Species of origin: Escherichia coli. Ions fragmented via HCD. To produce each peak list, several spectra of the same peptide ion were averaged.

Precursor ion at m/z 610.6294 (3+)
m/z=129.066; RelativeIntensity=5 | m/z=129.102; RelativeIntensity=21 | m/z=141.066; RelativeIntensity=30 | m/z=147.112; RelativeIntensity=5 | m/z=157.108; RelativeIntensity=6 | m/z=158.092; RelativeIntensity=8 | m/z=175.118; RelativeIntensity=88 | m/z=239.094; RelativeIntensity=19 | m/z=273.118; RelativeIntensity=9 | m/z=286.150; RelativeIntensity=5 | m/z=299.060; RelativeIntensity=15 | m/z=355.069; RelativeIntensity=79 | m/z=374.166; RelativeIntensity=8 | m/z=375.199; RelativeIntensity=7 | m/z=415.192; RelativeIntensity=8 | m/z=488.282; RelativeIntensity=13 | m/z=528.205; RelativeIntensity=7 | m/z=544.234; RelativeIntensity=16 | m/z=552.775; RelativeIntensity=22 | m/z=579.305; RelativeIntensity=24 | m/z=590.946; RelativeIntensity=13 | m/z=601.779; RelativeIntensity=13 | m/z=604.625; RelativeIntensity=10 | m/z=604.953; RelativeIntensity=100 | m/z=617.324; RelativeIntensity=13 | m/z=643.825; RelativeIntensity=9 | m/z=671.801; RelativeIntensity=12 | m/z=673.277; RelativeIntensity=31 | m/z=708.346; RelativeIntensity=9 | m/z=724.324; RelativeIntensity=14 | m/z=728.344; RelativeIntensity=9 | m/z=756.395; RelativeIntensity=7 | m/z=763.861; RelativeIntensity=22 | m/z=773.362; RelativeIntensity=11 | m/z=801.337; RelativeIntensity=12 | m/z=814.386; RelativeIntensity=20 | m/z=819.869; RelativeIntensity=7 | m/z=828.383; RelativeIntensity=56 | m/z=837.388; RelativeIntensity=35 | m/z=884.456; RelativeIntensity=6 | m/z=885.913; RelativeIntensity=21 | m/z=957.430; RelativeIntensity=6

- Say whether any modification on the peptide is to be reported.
  Nope.

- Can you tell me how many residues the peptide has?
  It has 14 residues.

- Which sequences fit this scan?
  REEEEQQQRELAER
Assignment confidence: 99%

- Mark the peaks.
  prec-NH3³⁺ (604.953); y1 (175.118); b13²⁺ (828.383); y13²⁺ (837.388); b5 (673.277); y9²⁺ (579.305); b12²⁺ (763.861); b4 (544.234); y4 (488.282); y5 (617.324); b6 (801.337); b10²⁺ (671.801); prec-H2O³⁺ (604.625); b11²⁺ (728.344); y11²⁺ (708.346); y10²⁺ (643.825); y1-NH3 (158.092); b3 (415.192); y6-NH3 (756.395); b13-NH3²⁺ (819.869); y3 (375.199); y1-H2O (157.108); y7-NH3 (884.456); b2 (286.150)